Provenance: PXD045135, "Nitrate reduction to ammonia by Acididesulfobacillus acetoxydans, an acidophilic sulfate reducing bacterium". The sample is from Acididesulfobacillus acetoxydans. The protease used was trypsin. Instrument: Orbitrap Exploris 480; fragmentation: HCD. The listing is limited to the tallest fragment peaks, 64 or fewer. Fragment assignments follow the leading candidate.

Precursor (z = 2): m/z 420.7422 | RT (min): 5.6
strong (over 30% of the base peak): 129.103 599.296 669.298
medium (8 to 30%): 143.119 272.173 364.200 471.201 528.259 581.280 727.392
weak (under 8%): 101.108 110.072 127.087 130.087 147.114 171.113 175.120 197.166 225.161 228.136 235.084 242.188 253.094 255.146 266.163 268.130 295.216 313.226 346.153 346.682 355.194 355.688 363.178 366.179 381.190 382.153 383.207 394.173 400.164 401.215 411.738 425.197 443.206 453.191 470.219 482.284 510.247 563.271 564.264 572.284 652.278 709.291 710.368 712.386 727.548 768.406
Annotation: no assignments
Suggested sequence: no reliable match
Measured neutral mass: 839.470 Da